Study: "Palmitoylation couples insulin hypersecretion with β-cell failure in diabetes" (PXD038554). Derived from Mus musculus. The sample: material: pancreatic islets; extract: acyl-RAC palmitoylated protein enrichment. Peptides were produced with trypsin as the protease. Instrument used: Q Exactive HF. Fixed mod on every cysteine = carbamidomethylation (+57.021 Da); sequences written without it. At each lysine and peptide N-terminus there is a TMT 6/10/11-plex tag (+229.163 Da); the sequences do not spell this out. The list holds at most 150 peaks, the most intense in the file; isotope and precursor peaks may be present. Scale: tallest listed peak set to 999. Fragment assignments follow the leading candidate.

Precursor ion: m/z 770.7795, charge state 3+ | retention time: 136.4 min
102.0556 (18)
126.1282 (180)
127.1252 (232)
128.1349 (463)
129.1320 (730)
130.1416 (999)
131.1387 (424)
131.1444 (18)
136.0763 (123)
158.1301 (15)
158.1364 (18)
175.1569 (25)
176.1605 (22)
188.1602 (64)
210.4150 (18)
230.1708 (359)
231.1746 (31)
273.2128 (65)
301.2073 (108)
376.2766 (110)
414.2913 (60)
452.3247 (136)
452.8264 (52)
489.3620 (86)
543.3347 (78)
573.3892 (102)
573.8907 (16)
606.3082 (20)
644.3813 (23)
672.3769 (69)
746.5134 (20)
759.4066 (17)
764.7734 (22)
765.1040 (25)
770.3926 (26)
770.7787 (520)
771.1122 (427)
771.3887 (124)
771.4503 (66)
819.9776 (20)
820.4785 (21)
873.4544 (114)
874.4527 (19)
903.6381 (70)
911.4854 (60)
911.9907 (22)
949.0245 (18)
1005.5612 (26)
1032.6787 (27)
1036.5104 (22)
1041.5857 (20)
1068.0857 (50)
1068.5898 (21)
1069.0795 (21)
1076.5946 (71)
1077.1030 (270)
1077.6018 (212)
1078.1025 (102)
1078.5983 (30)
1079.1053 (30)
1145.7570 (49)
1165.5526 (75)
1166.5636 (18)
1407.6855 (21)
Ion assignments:
102.0556: E immonium
126.1282: tag reporter
127.1252: tag reporter
128.1349: tag reporter
129.1320: tag reporter
130.1416: tag reporter
131.1387: tag reporter
131.1444: tag reporter
136.0763: Y immonium
230.1708: tag ion
231.1746: tag ion+i
273.2128: a1
301.2073: b1
376.2766: y1
414.2913: b2
452.3247: y4²⁺
452.8264: y4²⁺+i
489.3620: y2
543.3347: b3
573.3892: y6²⁺
573.8907: y6²⁺+i
644.3813: a4
672.3769: b4
759.4066: b5
764.7734: precursor-H2O³⁺
765.1040: precursor-H2O³⁺+i
770.7787: precursor³⁺
771.1122: precursor³⁺+i
771.4503: precursor³⁺+2i
819.9776: y10²⁺
820.4785: y10²⁺+i
873.4544: b6
874.4527: b6+i
903.6381: y4
911.4854: b12²⁺
911.9907: b12²⁺+i
949.0245: y12²⁺
1005.5612: y13²⁺
1032.6787: y5
1036.5104: b7
1145.7570: y6
1165.5526: b8
1166.5636: b8+i
1407.6855: b10
Potential peptides:
1. ALEESNYELEGKIK, high, 99%
PTMs: only the fixed ones
Chemical formula: C95[13C]12H175N20[15N]3O32
Calculated mass: 2309.3087 Da
Precursor mass error: +3.4 ppm
Bond coverage: 12 of 13
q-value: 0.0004
Observed mass: 2309.317 Da